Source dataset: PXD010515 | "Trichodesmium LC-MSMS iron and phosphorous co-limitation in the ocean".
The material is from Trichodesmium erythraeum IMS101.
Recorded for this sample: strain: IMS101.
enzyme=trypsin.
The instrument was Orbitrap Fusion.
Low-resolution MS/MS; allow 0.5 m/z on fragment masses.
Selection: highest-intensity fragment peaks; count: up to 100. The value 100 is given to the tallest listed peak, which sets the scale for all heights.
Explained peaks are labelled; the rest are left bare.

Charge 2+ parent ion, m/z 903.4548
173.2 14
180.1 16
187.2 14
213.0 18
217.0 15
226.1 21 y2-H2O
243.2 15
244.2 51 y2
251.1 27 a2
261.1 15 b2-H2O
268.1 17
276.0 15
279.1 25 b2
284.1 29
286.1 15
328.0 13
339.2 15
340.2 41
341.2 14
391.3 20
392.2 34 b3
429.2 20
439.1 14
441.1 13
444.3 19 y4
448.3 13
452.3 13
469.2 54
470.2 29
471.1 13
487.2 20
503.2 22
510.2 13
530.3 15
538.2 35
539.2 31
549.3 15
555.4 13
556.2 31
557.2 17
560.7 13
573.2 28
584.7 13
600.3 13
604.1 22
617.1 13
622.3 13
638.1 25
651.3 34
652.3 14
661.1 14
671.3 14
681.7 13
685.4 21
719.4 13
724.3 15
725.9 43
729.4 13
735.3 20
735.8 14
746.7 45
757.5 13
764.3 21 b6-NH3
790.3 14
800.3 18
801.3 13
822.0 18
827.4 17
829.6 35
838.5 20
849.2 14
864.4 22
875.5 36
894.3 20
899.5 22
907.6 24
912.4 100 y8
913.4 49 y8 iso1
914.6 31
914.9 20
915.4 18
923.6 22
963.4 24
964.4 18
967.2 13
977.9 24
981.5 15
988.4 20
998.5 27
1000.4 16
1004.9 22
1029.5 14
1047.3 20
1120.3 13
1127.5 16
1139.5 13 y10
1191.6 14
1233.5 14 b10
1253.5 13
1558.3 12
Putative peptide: DYLM(ox)QNIPLEESIPK
Probability: 99%
Bonds covered: 7 of 14
Protein: Co-chaperone DjlA N-terminal domain-containing protein (Tery_1040, Q117B2)
Protein positions: 63-77
Organism: Trichodesmium erythraeum
Order not fixed by the main ion series: D1-Y2, M4-Q5, N6-I7, P8-E10, S12-I13, P14-K15